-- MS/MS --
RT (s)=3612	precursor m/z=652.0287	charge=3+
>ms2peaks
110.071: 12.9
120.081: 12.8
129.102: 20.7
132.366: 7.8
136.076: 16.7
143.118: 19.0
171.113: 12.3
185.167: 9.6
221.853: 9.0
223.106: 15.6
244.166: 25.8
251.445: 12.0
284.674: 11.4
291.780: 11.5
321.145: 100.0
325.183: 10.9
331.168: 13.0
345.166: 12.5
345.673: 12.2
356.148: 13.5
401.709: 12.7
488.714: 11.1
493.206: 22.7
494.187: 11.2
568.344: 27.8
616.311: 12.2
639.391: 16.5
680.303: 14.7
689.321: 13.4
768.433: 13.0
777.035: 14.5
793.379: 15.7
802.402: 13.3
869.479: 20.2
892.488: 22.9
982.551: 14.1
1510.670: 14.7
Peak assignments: 244.166 y2 +PK | 568.344 y5 +PLN | 284.674 y5^2 | 639.391 y6 +A | 768.433 y7 +E | 869.479 y8 +T | 982.551 y9 +L | 892.488 y16^2 | 171.113 b2 +VA | 129.102 y1-H2O | 143.118 a2 | 356.148 int PEE | 493.206 int PEEH | 689.321 int PEEHPV | 110.071 Imm-H
Shortlist:
#1 VAPEEHPVLLTEAPLNPK, medium, 65%
#2 VAPDEHPILLTEAPLNPK, very low, 20%
Precursor neutral mass: 1953.064 Da

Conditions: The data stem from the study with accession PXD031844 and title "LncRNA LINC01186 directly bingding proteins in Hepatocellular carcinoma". Organism: Homo sapiens. Recorded for this sample: strain: HepG2; material: cell lysate; extract: RNA pulldown, in-gel tryptic digest. Proteolytic enzyme: trypsin. Spectra were recorded on Orbitrap Fusion using HCD fragmentation.